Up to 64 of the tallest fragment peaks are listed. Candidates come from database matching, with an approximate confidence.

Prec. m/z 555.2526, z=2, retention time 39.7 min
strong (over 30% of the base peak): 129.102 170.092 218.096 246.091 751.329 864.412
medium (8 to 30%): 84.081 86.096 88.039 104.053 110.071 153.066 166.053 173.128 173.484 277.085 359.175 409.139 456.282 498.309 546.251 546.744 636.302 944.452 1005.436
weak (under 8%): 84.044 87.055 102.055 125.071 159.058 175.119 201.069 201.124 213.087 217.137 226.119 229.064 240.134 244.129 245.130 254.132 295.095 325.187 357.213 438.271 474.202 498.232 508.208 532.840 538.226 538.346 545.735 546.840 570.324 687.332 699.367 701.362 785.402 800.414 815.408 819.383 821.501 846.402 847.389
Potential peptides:
- NMLDKVNEM[Oxidation], near certain
Precursor error: +1.2 ppm
Cleavages seen: 8 of 8
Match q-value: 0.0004
Interpreted peaks:
ion	m/z
imm E-H2O	84.044
imm K-NH3	84.081
imm L/I	86.096
a1	87.055
imm D	88.039
imm E	102.055
imm M	104.053
y1	166.053
ML-CO internal	217.137
a2	218.096
b2-NH3	229.064
DK internal	244.129
ML internal	245.130
b2	246.091
y2-H2O	277.085
y2	295.095
LDK internal	357.213
b3	359.175
y3	409.139
LDKV internal	456.282
b4	474.202
y8(2+)	498.232
y4	508.208
parent-H2O(2+)	546.251
parent-NH3(2+)	546.744
y5	636.302
y6-CH4SO	687.332
b6	701.362
y6	751.329
y7-CH4SO	800.414
b7	815.408
y7-H2O	846.402
y7-NH3	847.389
y7	864.412
b8	944.452

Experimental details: Sample source (organism): Homo sapiens. The spectra come from peptides that were not subjected to protease digestion. Acquisition: HCD on Orbitrap Fusion.